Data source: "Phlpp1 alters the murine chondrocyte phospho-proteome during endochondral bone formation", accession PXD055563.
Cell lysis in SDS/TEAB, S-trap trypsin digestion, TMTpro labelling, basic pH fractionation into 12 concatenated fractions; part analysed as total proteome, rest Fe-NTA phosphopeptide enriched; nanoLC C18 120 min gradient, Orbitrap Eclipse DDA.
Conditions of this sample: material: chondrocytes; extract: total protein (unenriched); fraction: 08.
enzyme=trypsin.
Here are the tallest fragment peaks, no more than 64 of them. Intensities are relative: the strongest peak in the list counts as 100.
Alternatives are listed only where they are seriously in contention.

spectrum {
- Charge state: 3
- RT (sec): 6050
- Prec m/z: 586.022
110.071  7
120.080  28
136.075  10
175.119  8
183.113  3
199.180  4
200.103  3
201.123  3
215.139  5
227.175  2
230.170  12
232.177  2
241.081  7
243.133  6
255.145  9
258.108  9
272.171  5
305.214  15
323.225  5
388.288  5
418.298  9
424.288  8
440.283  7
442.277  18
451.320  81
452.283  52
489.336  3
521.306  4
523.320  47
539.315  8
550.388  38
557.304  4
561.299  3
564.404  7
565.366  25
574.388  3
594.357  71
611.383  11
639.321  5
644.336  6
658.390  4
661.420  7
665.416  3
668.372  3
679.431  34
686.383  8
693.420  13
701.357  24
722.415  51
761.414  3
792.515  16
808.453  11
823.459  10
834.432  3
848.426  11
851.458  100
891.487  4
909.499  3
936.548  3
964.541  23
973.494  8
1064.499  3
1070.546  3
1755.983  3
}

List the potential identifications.
1. [TMTpro]-FAAQELIEVK[TMTpro] 0.99

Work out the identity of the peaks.
120.08 imm F; 199.18 internal-LI-CO; 200.10 internal-AQ; 215.14 internal-EL-CO; 227.18 internal-LI; 243.13 internal-EL; 258.11 internal-QE; 305.21 whole tag; 424.29 a1; 451.32 y1; 452.28 b1; 523.32 b2; 550.39 y2; 594.36 b3; 661.42 y3-H2O; 679.43 y3; 722.42 b4; 792.52 y4; 823.46 a5; 834.43 b5-NH3; 851.46 b5; 936.55 a6; 964.54 b6
Further peaks fit a co-eluting peptide: [TMTpro]-FLQDTFGSDGLPR (3+, m/z 586.31): 175.12 y1; 272.17 y2; 442.28 y4; 557.30 y5; 565.37 b2; 644.34 y6; 701.36 y7; 808.45 b4; 848.43 y8; 909.50 b5; 1064.50 y10